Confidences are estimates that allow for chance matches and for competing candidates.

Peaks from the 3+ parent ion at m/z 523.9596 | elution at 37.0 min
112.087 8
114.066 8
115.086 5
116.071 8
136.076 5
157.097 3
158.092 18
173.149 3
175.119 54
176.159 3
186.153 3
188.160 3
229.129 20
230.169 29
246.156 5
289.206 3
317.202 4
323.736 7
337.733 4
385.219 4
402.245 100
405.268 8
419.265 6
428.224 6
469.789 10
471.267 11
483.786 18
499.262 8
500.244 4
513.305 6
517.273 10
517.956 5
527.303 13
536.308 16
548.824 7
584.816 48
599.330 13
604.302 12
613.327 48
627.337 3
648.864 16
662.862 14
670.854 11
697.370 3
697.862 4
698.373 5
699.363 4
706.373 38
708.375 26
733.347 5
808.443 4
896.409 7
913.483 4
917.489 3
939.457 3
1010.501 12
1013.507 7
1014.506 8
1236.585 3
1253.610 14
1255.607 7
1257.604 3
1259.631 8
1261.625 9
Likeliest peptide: (+229.16)-SK(+229.16)YESDGVAR
Confidence: 99%
Modifications: a TMT 6/10/11-plex tag on the N-terminus and a TMT 6/10/11-plex tag on K2
Chemical formula: C62[13C]8H114N16[15N]2O22
Precursor error: +0.4 ppm
Share of listed intensity explained: 61%
Bonds covered: 9 of 9
Neutral mass: 1568.857 Da
Assignments: y_1 (175.119), y_2 (246.156), y_4 (402.245), y_5 (517.273), y_6 (604.302), y_7 (733.347), y_8 (896.409), y_9^2 (627.337), b_1 (317.202), b_2^2 (337.733), b_3^2 (419.265), b_4^2 (483.786), b_5^2 (527.303), b_6^2 (584.816), b_7^2 (613.327), b_8^2 (662.862), b_9^2 (698.373), y_1-NH3 (158.092), y_2-NH3 (229.129), y_4-NH3 (385.219), y_5-H2O (499.262), y_5-NH3 (500.244), a_1 (289.206), precursor-H2O^3 (517.956), internal GV (157.097), Imm-R-NH3 (112.087), Imm-Y (136.076), cleaved tag (230.169)

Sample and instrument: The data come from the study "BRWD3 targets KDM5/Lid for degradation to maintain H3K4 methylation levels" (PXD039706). Organism: Drosophila melanogaster. Sample conditions: material: embryos; time: 18-24 h after egg laying; extract: anti-HA immunoprecipitation; mixed conditions: BRWD3-HA IP and Oregon-R control IP, 3 replicates each. The peptides result from digestion with trypsin. Instrument: Orbitrap Fusion (fragmentation by HCD).